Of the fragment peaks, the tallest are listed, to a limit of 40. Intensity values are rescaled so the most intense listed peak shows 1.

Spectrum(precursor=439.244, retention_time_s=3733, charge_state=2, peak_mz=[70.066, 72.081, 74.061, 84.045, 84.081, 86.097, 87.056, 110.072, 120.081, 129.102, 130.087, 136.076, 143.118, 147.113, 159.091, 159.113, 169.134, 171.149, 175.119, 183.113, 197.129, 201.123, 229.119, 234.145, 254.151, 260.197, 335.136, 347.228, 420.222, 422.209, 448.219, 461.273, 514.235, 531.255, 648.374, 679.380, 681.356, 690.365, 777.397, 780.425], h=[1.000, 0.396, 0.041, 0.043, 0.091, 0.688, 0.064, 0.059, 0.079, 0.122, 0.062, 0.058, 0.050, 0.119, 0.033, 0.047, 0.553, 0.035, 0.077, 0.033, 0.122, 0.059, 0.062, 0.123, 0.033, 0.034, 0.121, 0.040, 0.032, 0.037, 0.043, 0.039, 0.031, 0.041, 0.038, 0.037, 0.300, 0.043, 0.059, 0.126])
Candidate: PVGYNISK, probability 99%
Elemental formula: C40H64N10O12; Theoretical neutral mass: 876.4705 Da; Intensity explained: 84%; Bonds covered: 7 of 7; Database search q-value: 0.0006; Organism: Homo sapiens; Measured neutral mass: 876.473 Da; Peptide ends: one end was not made by the enzyme
Peaks accounted for:
ion	m/z
y1	147.113
y2	234.145
y3	347.228
y4	461.273
y6	681.356
y7	780.425
b2	197.129
b3	254.151
b5	531.255
y1-H2O	129.102
y1-NH3	130.087
b5-NH3	514.235
a2	169.134
int. IS-H2O	183.113
int. IS	201.123
int. GYN	335.136
int. GYNI	448.219
imm P	70.066
imm V	72.081
imm K-NH3	84.081
imm L/I	86.097
imm N	87.056
imm Y	136.076

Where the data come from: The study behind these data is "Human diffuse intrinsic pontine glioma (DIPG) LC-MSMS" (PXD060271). The sample was prepared from Homo sapiens. The digestion used trypsin. Mass spectrometer: Q Exactive HF. Fragmentation method: HCD.